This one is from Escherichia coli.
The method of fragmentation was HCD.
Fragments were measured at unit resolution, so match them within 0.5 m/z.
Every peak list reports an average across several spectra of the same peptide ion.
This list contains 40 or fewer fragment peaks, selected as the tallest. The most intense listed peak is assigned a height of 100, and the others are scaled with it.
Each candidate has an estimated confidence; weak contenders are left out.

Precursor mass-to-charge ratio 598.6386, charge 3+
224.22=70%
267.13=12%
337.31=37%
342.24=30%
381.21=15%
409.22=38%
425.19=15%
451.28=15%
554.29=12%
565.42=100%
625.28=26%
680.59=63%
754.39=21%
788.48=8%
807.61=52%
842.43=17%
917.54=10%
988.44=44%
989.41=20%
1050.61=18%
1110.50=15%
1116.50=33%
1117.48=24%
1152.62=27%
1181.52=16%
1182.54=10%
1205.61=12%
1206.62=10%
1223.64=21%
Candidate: YAAEHATDEQIDLL(+6)AK
Estimated probability: 90%
PTMs: a heavy SILAC label on L14 | Elemental formula: C72[13C]6H122N20O28 | Calculated monoisotopic mass: 1792.8939 Da | Explained intensity: 50% | Backbone bonds with an ion: 6 of 15
Fragment annotation:
565.42 → y5
680.59 → y12^2+
988.44 → b9
337.31 → y3
1116.50 → b10
625.28 → b6-H2O
1117.48 → b10 M+1
989.41 → b9 M+1
1050.61 → y9
554.29 → b5-H2O
917.54 → y8-H2O
788.48 → y7-H2O